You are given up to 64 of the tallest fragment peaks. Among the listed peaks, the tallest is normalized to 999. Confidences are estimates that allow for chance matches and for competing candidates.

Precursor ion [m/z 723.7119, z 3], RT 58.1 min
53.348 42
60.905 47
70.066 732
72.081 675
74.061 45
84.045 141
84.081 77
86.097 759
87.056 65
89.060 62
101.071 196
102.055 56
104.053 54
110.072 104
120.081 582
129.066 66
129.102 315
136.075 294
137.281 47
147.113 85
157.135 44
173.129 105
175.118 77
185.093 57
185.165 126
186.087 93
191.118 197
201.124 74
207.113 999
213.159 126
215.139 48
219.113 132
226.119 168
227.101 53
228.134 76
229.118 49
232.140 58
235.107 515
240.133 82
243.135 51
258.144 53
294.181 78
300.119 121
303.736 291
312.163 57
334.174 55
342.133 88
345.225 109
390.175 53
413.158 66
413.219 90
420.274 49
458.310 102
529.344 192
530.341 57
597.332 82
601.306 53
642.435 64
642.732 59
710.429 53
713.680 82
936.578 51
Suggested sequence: SFVEKPQPEDAPSDLAIIGR
Assignment confidence: probable
Precursor error: +1.2 ppm
Explained intensity: 64%
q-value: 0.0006
Taxon: Fructobacillus tropaeoli
Measured neutral mass: 2168.114 Da
Annotated peaks:
70.07 immonium P
72.08 immonium V
84.05 immonium E-H2O
84.08 immonium K-NH3
86.10 immonium L/I
101.07 immonium Q
102.06 immonium E
120.08 immonium F
175.12 y1
185.09 internal PS
201.12 internal VE-CO
207.11 a2
226.12 internal PQ
227.10 internal PE
229.12 internal VE
232.14 y2
235.11 b2
240.13 internal EK-H2O
258.14 internal EK
300.12 internal PSD
334.17 b3
345.23 y3
458.31 y4
529.34 y5
642.44 y6

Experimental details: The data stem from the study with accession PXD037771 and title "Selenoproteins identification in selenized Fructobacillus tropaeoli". Biological source: Fructobacillus tropaeoli. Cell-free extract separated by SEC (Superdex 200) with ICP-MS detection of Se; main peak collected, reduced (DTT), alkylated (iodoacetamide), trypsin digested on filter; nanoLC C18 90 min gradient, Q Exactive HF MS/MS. The sample: strain: CRL 2034; material: cell-free extract; medium: MRSf; time: 24 h growth; extract: size-exclusion chromatography selenium peak fraction, trypsin digest. Protein digestion was performed with trypsin. Instrument: Q Exactive HF (fragmentation by HCD).